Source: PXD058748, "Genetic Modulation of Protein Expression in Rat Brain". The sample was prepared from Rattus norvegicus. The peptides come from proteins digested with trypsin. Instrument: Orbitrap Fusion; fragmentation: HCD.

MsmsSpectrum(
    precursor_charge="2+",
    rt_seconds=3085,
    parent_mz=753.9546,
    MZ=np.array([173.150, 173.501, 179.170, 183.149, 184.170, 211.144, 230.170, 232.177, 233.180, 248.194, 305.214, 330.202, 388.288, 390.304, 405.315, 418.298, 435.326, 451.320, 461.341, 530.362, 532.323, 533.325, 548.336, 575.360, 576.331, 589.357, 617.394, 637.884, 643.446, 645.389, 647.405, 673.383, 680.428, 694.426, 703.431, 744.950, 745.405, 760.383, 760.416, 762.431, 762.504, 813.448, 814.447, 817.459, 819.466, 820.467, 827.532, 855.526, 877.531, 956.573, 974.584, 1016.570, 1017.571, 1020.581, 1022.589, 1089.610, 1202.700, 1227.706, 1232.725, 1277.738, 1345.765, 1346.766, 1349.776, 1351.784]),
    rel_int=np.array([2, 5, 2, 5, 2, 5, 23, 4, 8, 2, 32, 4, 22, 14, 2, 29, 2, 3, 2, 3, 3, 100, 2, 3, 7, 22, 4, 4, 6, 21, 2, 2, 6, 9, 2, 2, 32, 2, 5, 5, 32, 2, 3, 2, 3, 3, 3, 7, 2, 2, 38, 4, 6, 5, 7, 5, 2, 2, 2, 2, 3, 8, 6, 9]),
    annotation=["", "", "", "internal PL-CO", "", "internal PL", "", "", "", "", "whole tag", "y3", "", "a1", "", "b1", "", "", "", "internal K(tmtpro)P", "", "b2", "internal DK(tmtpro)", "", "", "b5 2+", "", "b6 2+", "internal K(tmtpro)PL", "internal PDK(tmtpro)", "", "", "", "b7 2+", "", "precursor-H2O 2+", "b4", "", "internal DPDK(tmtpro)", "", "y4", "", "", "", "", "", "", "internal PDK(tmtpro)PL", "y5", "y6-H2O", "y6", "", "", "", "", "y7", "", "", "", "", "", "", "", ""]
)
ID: (tmtpro)-LDPDK(tmtpro)PLT - secure
Mods: a TMTpro tag on the N-terminus and a TMTpro tag on K5
Chemical formula: C56[13C]14H117N11[15N]4O20
Mass error: -0.3 ppm
Share of listed intensity explained: 67%
Backbone bonds with an ion: 7 of 7
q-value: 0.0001
Protein match: Acyl-coenzyme A thioesterase THEM4 (Them4, Q566R0)
Species: Rattus norvegicus